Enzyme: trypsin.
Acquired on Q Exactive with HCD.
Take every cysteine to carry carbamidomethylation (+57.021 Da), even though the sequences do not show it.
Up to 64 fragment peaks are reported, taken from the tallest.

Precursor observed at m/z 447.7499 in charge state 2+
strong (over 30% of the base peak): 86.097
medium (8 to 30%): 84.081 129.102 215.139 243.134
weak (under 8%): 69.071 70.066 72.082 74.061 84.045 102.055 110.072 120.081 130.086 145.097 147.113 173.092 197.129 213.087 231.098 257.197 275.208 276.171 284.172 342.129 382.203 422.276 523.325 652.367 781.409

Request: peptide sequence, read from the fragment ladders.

Precursor record: m/z 447.7499 | charge 2+ | neutral mass 893.485 Da.

Stepping through the y ions from the C-terminus, beginning from water plus a proton (19.018):
y1 147.113: +128.095 = K
y2 275.208: +128.095 = K
y3 422.276: +147.068 = F
y4 523.325: +101.049 = T
y5 652.367: +129.042 = E
y6 781.409: +129.042 = E
Subtracting the last y ion from MH+: 113.08 = L/I

Matched peptide: IEETFKK. Calculated mass: 893.486 Da. Note that the steps do not separate L from I.

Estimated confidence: 99%
Ion assignments: 74.06 = imm. T, 84.05 = imm. E-H2O, 84.08 = imm. K-NH3, 86.10 = imm. L/I, 102.06 = imm. E, 120.08 = imm. F, 129.10 = y1-H2O, 130.09 = y1-NH3, 147.11 = y1, 213.09 = int. ET-H2O, 215.14 = a2, 231.10 = int. ET, 243.13 = b2, 257.20 = y2-H2O, 275.21 = y2, 276.17 = int. FK, 382.20 = y6-H2O^2, 422.28 = y3, 523.33 = y4, 652.37 = y5, 781.41 = y6